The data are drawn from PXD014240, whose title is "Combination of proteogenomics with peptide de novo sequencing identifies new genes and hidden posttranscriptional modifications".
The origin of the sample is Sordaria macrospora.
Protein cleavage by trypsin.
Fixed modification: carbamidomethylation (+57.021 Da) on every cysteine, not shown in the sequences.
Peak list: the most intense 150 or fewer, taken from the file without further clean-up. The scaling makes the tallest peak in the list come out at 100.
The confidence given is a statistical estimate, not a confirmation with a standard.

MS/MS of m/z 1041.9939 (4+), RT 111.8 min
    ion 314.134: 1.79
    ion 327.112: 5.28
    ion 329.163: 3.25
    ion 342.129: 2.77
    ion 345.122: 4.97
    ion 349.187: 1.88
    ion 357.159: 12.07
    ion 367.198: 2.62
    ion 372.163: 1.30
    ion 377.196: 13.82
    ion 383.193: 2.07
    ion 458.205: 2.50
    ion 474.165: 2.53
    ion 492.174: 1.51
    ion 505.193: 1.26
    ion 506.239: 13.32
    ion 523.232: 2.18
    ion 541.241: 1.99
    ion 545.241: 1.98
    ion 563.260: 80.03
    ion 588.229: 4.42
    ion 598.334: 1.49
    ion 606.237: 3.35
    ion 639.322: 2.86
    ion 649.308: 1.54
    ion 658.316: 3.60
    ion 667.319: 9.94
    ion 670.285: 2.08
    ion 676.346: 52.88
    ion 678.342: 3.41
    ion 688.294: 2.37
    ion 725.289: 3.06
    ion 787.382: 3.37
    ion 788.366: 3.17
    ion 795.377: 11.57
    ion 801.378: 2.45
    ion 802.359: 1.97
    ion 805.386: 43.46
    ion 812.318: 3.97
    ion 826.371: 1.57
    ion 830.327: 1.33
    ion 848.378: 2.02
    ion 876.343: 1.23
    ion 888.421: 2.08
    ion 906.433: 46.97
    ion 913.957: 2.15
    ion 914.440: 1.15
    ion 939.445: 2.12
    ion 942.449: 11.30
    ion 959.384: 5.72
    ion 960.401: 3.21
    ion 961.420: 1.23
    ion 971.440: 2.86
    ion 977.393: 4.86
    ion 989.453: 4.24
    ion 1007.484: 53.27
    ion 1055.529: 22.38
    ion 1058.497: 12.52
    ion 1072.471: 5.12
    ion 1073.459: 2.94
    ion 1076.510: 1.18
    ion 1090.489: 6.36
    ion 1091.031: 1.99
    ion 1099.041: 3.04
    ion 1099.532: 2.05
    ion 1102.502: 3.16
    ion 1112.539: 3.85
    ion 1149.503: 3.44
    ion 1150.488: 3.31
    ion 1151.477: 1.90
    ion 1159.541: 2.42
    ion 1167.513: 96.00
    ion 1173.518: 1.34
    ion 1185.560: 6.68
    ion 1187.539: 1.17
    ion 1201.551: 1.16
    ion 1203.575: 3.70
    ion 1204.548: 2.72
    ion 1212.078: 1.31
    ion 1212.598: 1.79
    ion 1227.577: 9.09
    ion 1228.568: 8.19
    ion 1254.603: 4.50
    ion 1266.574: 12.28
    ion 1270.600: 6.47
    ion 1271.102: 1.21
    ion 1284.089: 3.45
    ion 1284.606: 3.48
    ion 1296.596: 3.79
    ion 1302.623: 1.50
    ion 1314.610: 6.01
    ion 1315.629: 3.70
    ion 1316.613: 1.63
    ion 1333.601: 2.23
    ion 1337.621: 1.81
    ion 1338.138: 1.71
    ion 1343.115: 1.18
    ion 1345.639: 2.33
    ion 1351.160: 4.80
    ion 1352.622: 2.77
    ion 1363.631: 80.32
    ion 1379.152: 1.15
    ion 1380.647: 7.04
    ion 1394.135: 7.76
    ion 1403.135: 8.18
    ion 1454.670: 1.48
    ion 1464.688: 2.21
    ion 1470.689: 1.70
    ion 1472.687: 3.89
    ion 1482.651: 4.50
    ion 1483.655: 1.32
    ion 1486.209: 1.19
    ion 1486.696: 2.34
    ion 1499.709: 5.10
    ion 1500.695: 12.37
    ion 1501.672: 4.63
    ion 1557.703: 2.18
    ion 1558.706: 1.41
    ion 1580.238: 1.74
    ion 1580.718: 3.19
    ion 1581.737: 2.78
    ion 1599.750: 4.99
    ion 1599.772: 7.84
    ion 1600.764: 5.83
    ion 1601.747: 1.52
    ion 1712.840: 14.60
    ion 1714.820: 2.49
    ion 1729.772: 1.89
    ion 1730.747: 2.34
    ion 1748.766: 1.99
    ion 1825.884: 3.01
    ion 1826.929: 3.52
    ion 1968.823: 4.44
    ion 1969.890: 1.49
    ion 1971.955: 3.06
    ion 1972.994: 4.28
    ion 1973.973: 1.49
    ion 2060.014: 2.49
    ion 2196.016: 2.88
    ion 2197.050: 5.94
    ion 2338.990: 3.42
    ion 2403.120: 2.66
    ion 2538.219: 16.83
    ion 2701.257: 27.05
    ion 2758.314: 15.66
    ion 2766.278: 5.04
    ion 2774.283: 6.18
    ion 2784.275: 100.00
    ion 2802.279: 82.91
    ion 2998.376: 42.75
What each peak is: 377.196 [y3 +MAR]; 506.239 [y4 +E]; 563.260 [y5 +G]; 676.346 [y6 +L]; 805.386 [y7 +E]; 906.433 [y8 +T]; 1007.484 [y9 +T]; 1167.513 [y10 +C]; 1266.574 [y11 +V]; 1363.631 [y12 +P]; 1464.688 [y13 +T]; 1337.621 [y34+++]; 383.193 [b4]; 667.319 [b6 +FH]; 795.377 [b7 +Q]; 942.449 [b8 +F]; 1055.529 [b9 +I]; 1112.539 [b10 +G]; 1227.577 [b11 +D]; 1314.610 [b12 +S]; 1500.695 [b13 +W]; 1599.750 [b14 +V]; 1712.840 [b15 +I]; 1972.994 [b17 +LF]; 2060.014 [b18 +S]; 2197.050 [b19 +H]; 1099.041 [b19++]; 1212.078 [b21++ +PE]; 2538.219 [b22 +D]; 2701.257 [b23 +Y]; 1351.160 [b23++]; 2802.279 [b24 +T]; 1499.709 [b26++ +PV]; 1201.551 [b31+++]; 545.241 [y5-H2O]; 787.382 [y7-H2O]; 788.366 [y7-NH3]; 888.421 [y8-H2O]; 989.453 [y9-H2O]; 1149.503 [y10-H2O]; 1150.488 [y10-NH3]; 1345.639 [y12-H2O]; 649.308 [b6-H2O]; 1296.596 [b12-H2O]; 1482.651 [b13-H2O]; 1203.575 [b21-NH3++]; 2784.275 [b24-H2O]; 639.322 [a6]; 1472.687 [a13]; 342.129 [internal-PED]; 357.159 [internal-PVC]; 372.163 [internal-FSH]; 458.205 [internal-TPVC]; 492.174 [internal-CTTE]; 505.193 [internal-PEDY]; 606.237 [internal-PEDYT]; 688.294 [internal-PVCTTE]; 1483.655 [b13-H2O iso1]; 1600.764 [b14 iso1]
Candidates, best first: {"GPIDFHQFIGDSWVILFSHPEDYTPVCTTELGEMAR": "99%"}
Calculated monoisotopic mass: 4163.9397 Da | Share of listed intensity explained: 73% | Bonds covered: 28 of 35 | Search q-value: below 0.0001 | Protein: Thioredoxin domain-containing protein (SMACR_07435, A0A8S8ZLW2) | Protein positions: 26-61